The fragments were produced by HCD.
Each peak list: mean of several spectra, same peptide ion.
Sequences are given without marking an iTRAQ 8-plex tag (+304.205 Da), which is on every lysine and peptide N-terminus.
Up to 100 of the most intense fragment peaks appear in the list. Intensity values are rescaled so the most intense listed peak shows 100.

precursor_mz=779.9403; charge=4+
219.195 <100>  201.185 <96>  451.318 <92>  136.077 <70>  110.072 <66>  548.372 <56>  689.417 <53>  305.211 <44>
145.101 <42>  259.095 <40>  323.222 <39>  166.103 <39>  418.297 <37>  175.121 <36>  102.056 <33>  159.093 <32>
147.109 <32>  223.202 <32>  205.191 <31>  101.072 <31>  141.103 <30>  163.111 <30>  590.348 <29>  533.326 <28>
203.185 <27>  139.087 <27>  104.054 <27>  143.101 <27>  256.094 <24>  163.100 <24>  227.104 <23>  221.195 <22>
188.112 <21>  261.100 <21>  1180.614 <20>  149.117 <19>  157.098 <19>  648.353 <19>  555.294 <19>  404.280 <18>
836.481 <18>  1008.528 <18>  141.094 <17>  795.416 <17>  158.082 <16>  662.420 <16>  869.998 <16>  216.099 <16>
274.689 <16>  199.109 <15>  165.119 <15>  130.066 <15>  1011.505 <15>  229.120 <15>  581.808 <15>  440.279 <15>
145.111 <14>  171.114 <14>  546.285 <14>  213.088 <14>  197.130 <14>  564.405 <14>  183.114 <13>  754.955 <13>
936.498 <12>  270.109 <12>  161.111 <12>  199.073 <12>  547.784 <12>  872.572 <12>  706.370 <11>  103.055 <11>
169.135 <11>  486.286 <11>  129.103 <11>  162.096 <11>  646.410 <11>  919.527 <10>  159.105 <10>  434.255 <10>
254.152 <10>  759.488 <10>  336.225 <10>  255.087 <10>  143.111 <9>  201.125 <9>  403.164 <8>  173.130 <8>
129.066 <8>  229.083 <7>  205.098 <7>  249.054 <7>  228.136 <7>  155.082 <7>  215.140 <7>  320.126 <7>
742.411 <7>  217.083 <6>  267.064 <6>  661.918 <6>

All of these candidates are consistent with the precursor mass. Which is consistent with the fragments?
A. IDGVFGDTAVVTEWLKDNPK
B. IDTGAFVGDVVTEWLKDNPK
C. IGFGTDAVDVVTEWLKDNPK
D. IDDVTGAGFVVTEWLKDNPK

A (IDGVFGDTAVVTEWLKDNPK). The b and y ions that match come to 15 for A, 12 for B, 10 for C and 12 for D.

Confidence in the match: almost certain
Fragment annotation: 102.056 is E immonium | 159.093 is W immonium | 274.689 is y2^2 | 305.211 is intact tag | 320.126 is internal FGD | 418.297 is b1 | 451.318 is y1 | 533.326 is b2 | 548.372 is y2 | 590.348 is b3 | 661.918 is y6^2 | 662.420 is y3 | 689.417 is b4 | 754.955 is y7^2 | 836.481 is b5 | 869.998 is y9^2 | 919.527 is y10^2 | 1008.528 is b7 | 1180.614 is b9